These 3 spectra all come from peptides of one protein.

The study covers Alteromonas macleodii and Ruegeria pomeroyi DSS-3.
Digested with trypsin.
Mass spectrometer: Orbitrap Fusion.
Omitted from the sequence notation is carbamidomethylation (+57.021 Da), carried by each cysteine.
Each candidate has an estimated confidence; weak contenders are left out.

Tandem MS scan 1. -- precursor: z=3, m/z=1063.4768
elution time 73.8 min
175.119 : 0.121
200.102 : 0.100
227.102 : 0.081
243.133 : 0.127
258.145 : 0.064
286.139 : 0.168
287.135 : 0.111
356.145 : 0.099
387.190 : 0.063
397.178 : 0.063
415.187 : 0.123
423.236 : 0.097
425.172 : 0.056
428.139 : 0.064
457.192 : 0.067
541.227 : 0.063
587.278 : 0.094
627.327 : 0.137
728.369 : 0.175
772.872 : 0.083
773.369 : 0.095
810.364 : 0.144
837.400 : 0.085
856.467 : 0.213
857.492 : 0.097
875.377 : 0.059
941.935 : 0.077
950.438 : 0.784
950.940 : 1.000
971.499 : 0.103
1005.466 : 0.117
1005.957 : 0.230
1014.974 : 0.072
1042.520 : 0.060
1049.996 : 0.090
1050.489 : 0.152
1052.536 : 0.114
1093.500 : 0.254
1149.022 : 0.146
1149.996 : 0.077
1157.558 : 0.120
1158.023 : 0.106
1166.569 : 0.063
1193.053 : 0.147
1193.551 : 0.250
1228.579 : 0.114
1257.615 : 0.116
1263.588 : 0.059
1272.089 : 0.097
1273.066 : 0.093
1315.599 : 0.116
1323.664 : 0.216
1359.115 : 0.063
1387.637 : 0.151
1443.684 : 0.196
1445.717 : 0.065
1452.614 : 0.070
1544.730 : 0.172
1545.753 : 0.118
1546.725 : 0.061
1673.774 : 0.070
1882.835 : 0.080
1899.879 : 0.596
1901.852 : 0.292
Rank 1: GDIEGSSSAAQSAQPEETGETNADKTGFFTR
Posterior probability: 99%
Not ruled out: none in contention
Peak identities:
- 175.119: y1
- 200.102: int. AQ
- 227.102: int. PE
- 243.133: int. IE
- 258.145: a3
- 286.139: b3
- 287.135: int. AQS
- 356.145: int. PEE
- 387.190: a4
- 397.178: b4-H2O
- 415.187: b4
- 423.236: y3
- 457.192: int. PEET
- 541.227: b6-H2O
- 627.327: y5
- 728.369: y6
- 772.872: y14²⁺
- 773.369: y14²⁺+i
- 837.400: y15²⁺
- 856.467: y7
- 875.377: b10
- 941.935: y17-NH3²⁺
- 950.438: y17²⁺
- 950.940: y17²⁺+i
- 971.499: y8
- 1005.466: y18-H2O²⁺
- 1005.957: y18-NH3²⁺
- 1042.520: y9
- 1049.996: y19²⁺
- 1050.489: y19²⁺+i
- 1093.500: y20²⁺
- 1149.022: y21-NH3²⁺
- 1193.053: y22²⁺
- 1193.551: y22²⁺+i
- 1228.579: y23²⁺
- 1257.615: y11
- 1263.588: y24-NH3²⁺
- 1272.089: y24²⁺
- 1273.066: b26-NH3²⁺
- 1315.599: y25²⁺
- 1359.115: y26²⁺
- 1387.637: y27²⁺
- 1443.684: y13
- 1544.730: y14
- 1673.774: y15
- 1882.835: y17-NH3
- 1899.879: y17

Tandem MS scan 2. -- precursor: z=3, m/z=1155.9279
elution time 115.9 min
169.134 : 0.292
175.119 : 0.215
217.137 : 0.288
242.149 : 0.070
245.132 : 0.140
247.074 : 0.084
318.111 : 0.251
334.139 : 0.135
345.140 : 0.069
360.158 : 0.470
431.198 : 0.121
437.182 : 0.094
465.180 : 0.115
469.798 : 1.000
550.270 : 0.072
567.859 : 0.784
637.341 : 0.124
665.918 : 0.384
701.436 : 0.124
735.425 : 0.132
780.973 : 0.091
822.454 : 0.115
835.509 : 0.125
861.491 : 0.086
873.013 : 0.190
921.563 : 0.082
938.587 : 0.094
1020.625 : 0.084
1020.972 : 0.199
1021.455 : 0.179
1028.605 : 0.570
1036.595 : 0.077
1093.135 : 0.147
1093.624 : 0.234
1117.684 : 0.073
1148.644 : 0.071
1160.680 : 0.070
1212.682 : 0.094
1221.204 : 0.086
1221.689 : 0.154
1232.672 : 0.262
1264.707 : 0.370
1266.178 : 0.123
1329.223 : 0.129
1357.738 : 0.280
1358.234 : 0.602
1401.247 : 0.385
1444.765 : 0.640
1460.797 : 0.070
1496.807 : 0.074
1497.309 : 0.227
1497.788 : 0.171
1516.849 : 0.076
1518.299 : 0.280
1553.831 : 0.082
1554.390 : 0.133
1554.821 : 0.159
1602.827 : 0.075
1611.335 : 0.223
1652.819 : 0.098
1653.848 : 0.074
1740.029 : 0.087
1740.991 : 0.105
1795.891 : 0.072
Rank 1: IMDAFSSGESQQEPTLGGASAAPVPVPGILNLRR
Posterior probability: 99%
Not ruled out: none in contention
Peak identities:
- 175.119: y1
- 217.137: a2
- 245.132: b2
- 247.074: int. MD
- 318.111: int. MDA
- 334.139: int. DAF
- 345.140: int. ESQ
- 360.158: b3
- 431.198: b4
- 465.180: int. MDAF
- 469.798: y8²⁺
- 567.859: y10²⁺
- 665.918: y12²⁺
- 701.436: y13²⁺
- 873.013: y18²⁺
- 921.563: y8-NH3
- 938.587: y8
- 1020.625: y9-NH3
- 1028.605: y21²⁺
- 1093.135: y22²⁺
- 1117.684: y10-NH3
- 1148.644: y23-NH3²⁺
- 1212.682: y24-NH3²⁺
- 1264.707: y25²⁺
- 1329.223: y26²⁺
- 1357.738: y27²⁺
- 1358.234: y27²⁺+i
- 1401.247: y28²⁺
- 1444.765: y29²⁺
- 1518.299: y30²⁺
- 1553.831: y31²⁺
- 1602.827: y32-NH3²⁺
- 1611.335: y32²⁺
Apparently also in the isolation window: AVALGAQHILLGDAEIVAAGGQENMTLSPHAAALR (3+, m/z 1155.94): b3 242.149, y7 735.425, y8 822.454, b9 861.491, y10 1036.595, y16 1652.819

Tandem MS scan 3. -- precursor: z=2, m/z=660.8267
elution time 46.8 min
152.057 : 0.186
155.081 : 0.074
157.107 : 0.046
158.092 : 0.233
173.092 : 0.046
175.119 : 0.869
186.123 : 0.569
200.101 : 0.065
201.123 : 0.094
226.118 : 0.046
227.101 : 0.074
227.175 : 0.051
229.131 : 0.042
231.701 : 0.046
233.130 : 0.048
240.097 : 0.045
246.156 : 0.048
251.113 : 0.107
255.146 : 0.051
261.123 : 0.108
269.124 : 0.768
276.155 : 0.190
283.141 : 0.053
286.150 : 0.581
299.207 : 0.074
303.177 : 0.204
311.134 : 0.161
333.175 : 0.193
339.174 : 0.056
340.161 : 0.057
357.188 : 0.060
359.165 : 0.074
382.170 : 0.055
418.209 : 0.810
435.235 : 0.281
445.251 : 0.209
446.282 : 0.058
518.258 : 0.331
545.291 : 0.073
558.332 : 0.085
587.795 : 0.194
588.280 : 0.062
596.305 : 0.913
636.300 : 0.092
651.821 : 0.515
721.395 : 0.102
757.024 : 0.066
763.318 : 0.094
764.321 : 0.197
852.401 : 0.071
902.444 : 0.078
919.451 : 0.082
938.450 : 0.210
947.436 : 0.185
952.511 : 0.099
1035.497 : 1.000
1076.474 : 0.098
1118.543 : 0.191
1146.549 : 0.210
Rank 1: ERPGCYIAQAR
Posterior probability: 99%
Not ruled out: none in contention
Peak identities:
- 155.081: int. PG
- 157.107: y1-H2O
- 158.092: y1-NH3
- 175.119: y1
- 200.101: int. AQ
- 229.131: y2-NH3
- 246.156: y2
- 269.124: b2-NH3
- 286.150: b2
- 357.188: y3-NH3
- 445.251: y4
- 518.258: y9²⁺
- 558.332: y5
- 587.795: y10-NH3²⁺
- 596.305: y10²⁺
- 651.821: parent-H2O²⁺
- 721.395: y6
- 763.318: b6
- 938.450: y8
- 947.436: b8
- 1035.497: y9
- 1118.543: a10
- 1146.549: b10

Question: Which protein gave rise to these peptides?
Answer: Hemolysin, putative (SPOA0009, Q5LLL1, Ruegeria pomeroyi).

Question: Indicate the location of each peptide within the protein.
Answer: GDIEGSSSAAQSAQPEETGETNADKTGFFTR (2-32), IMDAFSSGESQQEPTLGGASAAPVPVPGILNLRR (33-66), ERPGCYIAQAR (209-219).

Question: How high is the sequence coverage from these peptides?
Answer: Of 295 residues, they cover 76 (26%).